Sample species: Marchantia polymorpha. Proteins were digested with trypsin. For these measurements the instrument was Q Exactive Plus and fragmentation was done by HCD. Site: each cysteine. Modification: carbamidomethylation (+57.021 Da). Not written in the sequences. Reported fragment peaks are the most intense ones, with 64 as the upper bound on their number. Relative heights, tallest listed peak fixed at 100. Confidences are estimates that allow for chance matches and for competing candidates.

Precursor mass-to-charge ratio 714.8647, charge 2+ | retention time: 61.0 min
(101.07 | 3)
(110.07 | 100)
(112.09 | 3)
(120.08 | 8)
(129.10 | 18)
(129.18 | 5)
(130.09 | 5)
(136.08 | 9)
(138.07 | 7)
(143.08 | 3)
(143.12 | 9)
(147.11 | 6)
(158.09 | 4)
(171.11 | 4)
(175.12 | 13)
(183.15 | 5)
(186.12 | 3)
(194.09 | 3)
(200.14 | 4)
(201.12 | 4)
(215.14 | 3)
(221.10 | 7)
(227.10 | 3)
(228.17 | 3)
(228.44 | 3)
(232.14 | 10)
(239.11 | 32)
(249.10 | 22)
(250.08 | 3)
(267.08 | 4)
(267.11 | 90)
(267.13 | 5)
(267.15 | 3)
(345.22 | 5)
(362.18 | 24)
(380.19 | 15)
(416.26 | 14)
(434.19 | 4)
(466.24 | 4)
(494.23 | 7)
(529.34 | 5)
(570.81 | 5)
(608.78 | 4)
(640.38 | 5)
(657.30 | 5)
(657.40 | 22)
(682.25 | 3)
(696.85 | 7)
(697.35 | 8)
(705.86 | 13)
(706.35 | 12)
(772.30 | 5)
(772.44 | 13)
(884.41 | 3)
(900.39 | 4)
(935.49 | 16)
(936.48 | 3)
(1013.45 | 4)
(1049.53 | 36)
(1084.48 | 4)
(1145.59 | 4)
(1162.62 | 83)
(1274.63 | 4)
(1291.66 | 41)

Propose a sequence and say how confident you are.
HELNYDQIALGR (very strong, 99%)

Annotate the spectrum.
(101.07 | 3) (immonium Q)
(110.07 | 100) (immonium H)
(112.09 | 3) (immonium R-NH3)
(120.08 | 8) (?)
(129.10 | 18) (?)
(129.18 | 5) (?)
(130.09 | 5) (?)
(136.08 | 9) (immonium Y)
(138.07 | 7) (?)
(143.08 | 3) (?)
(143.12 | 9) (int(LG-CO))
(147.11 | 6) (?)
(158.09 | 4) (y1-NH3+)
(171.11 | 4) (int(LG))
(175.12 | 13) (y1+)
(183.15 | 5) (?)
(186.12 | 3) (?)
(194.09 | 3) (?)
(200.14 | 4) (?)
(201.12 | 4) (?)
(215.14 | 3) (?)
(221.10 | 7) (?)
(227.10 | 3) (?)
(228.17 | 3) (?)
(228.44 | 3) (?)
(232.14 | 10) (y2+)
(239.11 | 32) (a2+)
(249.10 | 22) (b2-H2O+)
(250.08 | 3) (?)
(267.08 | 4) (?)
(267.11 | 90) (b2+)
(267.13 | 5) (?)
(267.15 | 3) (?)
(345.22 | 5) (y3+)
(362.18 | 24) (b3-H2O+)
(380.19 | 15) (b3+)
(416.26 | 14) (y4+)
(434.19 | 4) (?)
(466.24 | 4) (a4+)
(494.23 | 7) (b4+)
(529.34 | 5) (y5+)
(570.81 | 5) (?)
(608.78 | 4) (?)
(640.38 | 5) (y6-NH3+)
(657.30 | 5) (b5+)
(657.40 | 22) (y6+)
(682.25 | 3) (?)
(696.85 | 7) (?)
(697.35 | 8) (?)
(705.86 | 13) (prec-H2O++)
(706.35 | 12) (prec-NH3++)
(772.30 | 5) (?)
(772.44 | 13) (y7+)
(884.41 | 3) (?)
(900.39 | 4) (b7+)
(935.49 | 16) (y8+)
(936.48 | 3) (?)
(1013.45 | 4) (?)
(1049.53 | 36) (y9+)
(1084.48 | 4) (?)
(1145.59 | 4) (y10-NH3+)
(1162.62 | 83) (y10+)
(1274.63 | 4) (y11-NH3+)
(1291.66 | 41) (y11+)